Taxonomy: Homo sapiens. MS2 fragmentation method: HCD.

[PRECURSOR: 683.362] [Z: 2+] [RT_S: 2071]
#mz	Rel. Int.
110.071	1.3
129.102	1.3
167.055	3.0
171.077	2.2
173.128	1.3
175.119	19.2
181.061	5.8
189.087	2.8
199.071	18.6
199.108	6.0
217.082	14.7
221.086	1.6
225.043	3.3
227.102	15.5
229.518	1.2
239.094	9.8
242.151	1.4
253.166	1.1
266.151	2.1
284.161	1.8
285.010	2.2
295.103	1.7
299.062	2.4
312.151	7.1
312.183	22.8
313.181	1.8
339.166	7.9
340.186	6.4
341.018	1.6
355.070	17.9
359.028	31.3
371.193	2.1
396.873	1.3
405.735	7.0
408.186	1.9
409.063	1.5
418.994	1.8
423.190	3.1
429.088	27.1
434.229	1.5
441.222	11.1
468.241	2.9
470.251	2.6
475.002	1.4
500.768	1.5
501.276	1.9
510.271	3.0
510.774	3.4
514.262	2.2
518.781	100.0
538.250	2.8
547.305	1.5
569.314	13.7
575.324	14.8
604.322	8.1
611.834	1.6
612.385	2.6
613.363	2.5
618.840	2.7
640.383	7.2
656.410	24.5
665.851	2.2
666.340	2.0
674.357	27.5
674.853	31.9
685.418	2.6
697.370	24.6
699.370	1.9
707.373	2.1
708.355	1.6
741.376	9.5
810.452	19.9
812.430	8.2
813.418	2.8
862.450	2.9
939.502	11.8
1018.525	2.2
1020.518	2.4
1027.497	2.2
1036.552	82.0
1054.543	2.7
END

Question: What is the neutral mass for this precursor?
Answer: Multiplying (m/z − 1.00728) by 2 gives a neutral mass of 1364.709 Da.

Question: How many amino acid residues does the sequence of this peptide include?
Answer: The peptide is 11 residues long.

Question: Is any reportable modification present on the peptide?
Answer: No, none.

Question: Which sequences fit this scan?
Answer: ESLPEIQKEHR
Confidence: 99%

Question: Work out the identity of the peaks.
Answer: 175.12 y1 +R, 312.18 y2 +H, 441.22 y3 +E, 569.31 y4 +K, 697.37 y5 +Q, 810.45 y6 +I, 405.74 y6^2+, 939.50 y7 +E, 470.25 y7^2+, 1036.55 y8 +P, 518.78 y8^2+, 575.32 y9^2+ +L, 618.84 y10^2+ +S, 217.08 b2 +ES, 1054.54 b9, 340.19 y5-18^2+, 510.27 y8-17^2+, 199.07 b2-18, 312.15 b3-18, 538.25 b5-18, 189.09 a2, 674.36 parent-18^2+, 674.85 parent-17^2+, 199.11 int(PE-28), 227.10 int(PE), 242.15 int(IQ), 371.19 int(EIQ), 110.07 imm. H, 510.77 y8-17^2+ isotope

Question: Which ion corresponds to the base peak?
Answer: m/z 518.781 corresponds to y8^2+, i.e. the last 8 residues (PEIQKEHR), charge 2+.